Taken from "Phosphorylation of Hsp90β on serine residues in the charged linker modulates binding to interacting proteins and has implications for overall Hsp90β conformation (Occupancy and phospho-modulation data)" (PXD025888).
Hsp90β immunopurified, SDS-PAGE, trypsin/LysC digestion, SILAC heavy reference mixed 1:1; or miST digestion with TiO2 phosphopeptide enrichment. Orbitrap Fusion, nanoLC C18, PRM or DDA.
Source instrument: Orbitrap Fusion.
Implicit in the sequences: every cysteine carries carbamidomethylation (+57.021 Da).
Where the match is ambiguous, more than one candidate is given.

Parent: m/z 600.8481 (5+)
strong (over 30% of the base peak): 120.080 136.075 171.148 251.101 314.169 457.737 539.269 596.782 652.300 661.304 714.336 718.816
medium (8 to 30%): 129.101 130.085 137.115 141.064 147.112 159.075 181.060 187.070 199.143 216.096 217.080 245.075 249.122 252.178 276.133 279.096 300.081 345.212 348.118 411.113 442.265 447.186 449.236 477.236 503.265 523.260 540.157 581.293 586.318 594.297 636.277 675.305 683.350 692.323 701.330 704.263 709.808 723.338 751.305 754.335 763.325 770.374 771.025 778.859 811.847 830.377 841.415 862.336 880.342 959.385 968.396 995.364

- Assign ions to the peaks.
  147.112 = y1, 345.212 = y3, 442.265 = y4, 586.318 = y6, 457.737 = y9^2, 539.269 = y10^2, 596.782 = y11^2, 661.304 = y12^2, 718.816 = y13^2, 754.335 = y14^2, 811.847 = y15^2, 199.143 = b2, 314.169 = b3, 477.236 = b4, 692.323 = b6, 129.101 = y1-H2O, 130.085 = y1-NH3, 652.300 = y12-H2O^2, 709.808 = y13-H2O^2, 968.396 = y18-H3PO4^2, 171.148 = a2, 449.236 = a4, 159.075 = int(DA-CO), 187.070 = int(DA), 216.096 = int(SQ), 217.080 = int(DE-CO), 245.075 = int(DE), 251.101 = int(YS), 276.133 = int(QF), 279.096 = int(DY), 120.080 = Imm-F, 136.075 = Imm-Y

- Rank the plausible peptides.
  VVDYSQFQES[+79.9663]DDADEDYGRDSGPPTK, probability 0.95

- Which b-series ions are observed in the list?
  b2, b3, b4 and b6.